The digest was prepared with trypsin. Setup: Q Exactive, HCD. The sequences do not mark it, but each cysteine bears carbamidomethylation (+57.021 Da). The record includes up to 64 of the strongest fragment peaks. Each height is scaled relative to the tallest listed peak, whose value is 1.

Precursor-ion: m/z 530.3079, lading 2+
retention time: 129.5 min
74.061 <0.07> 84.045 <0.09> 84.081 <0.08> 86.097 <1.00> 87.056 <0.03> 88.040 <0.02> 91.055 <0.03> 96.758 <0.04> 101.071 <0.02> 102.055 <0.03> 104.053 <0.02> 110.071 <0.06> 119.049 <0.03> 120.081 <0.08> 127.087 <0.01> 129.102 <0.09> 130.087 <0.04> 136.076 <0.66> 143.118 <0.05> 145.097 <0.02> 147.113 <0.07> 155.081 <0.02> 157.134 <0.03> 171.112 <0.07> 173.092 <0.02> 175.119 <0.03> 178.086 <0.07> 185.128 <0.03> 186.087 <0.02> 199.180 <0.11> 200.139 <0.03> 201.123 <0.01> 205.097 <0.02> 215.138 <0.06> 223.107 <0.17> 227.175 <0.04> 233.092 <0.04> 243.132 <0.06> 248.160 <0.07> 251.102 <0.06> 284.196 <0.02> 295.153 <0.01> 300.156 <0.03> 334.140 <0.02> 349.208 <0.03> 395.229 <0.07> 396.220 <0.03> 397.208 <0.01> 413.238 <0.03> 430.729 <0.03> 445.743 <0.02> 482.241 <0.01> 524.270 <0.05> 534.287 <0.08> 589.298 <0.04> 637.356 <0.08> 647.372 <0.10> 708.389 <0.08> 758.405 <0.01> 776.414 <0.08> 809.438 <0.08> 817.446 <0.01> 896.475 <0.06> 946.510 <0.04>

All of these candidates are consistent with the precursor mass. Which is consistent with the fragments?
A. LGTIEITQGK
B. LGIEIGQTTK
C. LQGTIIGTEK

B. Matching b and y ions: 3 for A, 10 for B and 2 for C.

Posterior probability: 99%
Fragment ions: 74.061 [imm. T]; 84.045 [imm. E-H2O]; 84.081 [imm. K-NH3]; 86.097 [imm. L/I]; 101.071 [imm. Q]; 102.055 [imm. E]; 129.102 [y1-H2O]; 130.087 [y1-NH3]; 143.118 [a2]; 147.113 [y1]; 171.112 [b2]; 186.087 [GQ internal]; 215.138 [IE-CO internal]; 243.132 [IE internal]; 248.160 [y2]; 284.196 [b3]; 300.156 [GIE internal]; 349.208 [y3]; 395.229 [b4-H2O]; 413.238 [b4]; 534.287 [y5]; 647.372 [y6]; 758.405 [y7-H2O]; 776.414 [y7]; 896.475 [b9-NH3]; 946.510 [y9]
Another precursor seems to contribute: YSTALEFTK (2+, m/z 530.27): 251.102 [b2]; 524.270 [y4]; 637.356 [y5]; 708.389 [y6]; 809.438 [y7]